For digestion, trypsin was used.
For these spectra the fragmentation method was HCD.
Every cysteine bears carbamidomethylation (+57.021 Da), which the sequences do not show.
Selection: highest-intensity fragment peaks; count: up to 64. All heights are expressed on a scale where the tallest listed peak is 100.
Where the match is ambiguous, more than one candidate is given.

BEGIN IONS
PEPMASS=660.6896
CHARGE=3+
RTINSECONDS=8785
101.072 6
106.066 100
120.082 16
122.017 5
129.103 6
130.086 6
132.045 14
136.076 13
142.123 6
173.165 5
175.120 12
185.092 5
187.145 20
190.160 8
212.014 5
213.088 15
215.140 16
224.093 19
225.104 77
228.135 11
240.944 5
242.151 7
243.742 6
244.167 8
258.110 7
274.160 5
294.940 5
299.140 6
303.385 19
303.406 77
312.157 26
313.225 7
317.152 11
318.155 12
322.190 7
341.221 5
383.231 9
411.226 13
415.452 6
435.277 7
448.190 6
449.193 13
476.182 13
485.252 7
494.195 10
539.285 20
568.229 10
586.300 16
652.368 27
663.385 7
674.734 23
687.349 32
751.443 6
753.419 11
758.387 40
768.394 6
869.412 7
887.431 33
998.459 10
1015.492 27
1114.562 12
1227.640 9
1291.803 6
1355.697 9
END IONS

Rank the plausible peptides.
{"ITPDVVGAIVQEATTYFR": "99%"}

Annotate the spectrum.
immonium Q: 101.072
immonium F: 120.082
immonium Y: 136.076
y1: 175.120
a2: 187.145
b2: 215.140
internal VGA: 228.135
internal GAI: 242.151
internal PDV: 312.157
y2: 322.190
internal IVQ: 341.221
internal PDVV: 411.226
y3: 485.252
internal PDVVGA: 539.285
y4: 586.300
y5: 687.349
b8: 753.419
y6: 758.387
y7-H2O: 869.412
y7: 887.431
y8-NH3: 998.459
y8: 1015.492
y9: 1114.562
y10: 1227.640
y12: 1355.697

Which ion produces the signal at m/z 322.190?
m/z 322.190 = y2; the last 2 residues (FR), charge 1+.

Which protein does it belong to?
Leucine-rich PPR motif-containing protein, mitochondrial (bsf, Q9VJ86), residues 569 to 586.

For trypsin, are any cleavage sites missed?
No, none.